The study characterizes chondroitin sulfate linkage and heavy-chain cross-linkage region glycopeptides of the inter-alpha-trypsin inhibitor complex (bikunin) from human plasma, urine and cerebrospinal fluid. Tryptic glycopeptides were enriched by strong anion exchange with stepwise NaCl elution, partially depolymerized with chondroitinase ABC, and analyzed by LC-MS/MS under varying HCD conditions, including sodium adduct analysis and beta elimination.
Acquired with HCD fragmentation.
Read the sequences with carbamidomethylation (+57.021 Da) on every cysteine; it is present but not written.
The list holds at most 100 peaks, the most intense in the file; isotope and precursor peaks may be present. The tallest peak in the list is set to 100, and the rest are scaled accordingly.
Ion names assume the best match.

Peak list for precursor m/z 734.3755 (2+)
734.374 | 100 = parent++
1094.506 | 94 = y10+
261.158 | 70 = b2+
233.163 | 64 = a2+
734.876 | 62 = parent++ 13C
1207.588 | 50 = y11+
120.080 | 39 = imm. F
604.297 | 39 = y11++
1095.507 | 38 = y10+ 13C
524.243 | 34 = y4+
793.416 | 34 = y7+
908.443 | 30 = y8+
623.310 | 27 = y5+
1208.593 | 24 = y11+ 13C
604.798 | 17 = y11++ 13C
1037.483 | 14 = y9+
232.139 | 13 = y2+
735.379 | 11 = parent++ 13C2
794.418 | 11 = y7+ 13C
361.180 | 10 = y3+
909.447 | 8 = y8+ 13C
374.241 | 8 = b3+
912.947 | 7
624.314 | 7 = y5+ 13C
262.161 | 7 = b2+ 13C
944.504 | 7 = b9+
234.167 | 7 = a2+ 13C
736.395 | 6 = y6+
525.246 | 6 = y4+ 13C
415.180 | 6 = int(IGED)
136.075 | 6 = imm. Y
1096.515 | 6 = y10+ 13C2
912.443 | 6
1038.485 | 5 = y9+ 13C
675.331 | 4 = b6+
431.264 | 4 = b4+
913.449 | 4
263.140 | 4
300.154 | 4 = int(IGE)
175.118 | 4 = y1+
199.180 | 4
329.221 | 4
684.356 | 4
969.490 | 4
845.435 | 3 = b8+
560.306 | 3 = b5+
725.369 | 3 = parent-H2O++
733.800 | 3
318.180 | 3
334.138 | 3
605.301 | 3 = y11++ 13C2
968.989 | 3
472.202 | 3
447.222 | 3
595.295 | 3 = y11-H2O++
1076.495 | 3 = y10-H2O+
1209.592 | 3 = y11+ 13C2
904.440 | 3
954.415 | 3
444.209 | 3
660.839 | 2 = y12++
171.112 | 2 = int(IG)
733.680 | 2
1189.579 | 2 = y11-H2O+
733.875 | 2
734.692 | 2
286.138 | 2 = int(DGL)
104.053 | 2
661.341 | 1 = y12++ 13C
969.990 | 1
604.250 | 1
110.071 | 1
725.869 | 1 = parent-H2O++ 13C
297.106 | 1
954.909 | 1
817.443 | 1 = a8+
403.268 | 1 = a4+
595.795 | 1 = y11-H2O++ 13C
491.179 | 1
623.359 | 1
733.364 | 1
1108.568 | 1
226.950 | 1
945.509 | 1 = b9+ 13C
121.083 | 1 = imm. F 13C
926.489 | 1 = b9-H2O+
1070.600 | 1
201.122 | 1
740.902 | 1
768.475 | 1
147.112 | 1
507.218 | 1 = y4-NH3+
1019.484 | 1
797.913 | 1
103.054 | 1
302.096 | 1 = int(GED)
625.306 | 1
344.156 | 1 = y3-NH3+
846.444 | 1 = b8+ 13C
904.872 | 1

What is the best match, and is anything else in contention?
FLIGEDGLVYEGR
P(correct): 99%

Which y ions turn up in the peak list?
y1, y2, y3, y4, y5, y6, y7, y8, y9, y10, y11 and y12.

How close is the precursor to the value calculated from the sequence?
The theoretical m/z is 734.3775, which gives an error of -2.8 ppm.